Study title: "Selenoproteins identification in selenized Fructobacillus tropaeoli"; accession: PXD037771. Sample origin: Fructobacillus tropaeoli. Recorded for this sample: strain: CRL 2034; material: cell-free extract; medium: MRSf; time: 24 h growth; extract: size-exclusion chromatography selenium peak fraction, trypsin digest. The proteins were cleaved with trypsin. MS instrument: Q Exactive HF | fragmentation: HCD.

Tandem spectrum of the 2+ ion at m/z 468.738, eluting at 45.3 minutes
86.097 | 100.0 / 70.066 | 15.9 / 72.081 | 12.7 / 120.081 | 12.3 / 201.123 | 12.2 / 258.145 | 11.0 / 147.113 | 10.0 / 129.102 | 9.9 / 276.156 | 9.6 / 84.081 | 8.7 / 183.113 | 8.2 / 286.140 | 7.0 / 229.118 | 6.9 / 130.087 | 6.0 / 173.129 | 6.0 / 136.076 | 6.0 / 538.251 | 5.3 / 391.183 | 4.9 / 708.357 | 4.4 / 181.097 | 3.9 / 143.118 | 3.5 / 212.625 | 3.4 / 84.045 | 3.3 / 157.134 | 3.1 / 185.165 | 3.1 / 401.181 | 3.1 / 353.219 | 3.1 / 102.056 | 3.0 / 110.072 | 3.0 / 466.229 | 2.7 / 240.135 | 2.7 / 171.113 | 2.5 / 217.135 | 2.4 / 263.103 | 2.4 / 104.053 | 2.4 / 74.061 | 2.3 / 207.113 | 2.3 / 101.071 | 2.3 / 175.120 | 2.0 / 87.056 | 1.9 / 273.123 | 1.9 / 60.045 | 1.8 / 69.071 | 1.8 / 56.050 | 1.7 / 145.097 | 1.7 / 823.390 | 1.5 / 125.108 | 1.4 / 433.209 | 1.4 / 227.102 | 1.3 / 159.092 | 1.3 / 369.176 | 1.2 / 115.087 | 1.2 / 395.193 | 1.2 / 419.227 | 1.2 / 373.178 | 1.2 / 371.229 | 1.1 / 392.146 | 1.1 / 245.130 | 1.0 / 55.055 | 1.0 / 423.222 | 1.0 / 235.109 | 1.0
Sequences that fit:
1. LDGLFDEK, high, 99%
Modifications: none | Formula: C42H65N9O15 | Theoretical neutral mass: 935.4600 Da | Share of listed intensity explained: 66% | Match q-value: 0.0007
Marked peaks: 84.05 -> imm E-H2O, 84.08 -> imm K-NH3, 86.10 -> imm L/I, 102.06 -> imm E, 120.08 -> imm F, 129.10 -> y1-H2O, 130.09 -> y1-NH3, 143.12 -> int. GL-CO, 147.11 -> y1, 171.11 -> int. GL, 201.12 -> a2, 229.12 -> b2, 235.11 -> int. FD-CO, 258.15 -> a3, 263.10 -> int. FD, 276.16 -> y2, 286.14 -> b3, 391.18 -> y3, 392.15 -> int. FDE, 433.21 -> int. DGLF, 538.25 -> y4, 708.36 -> y6, 823.39 -> y7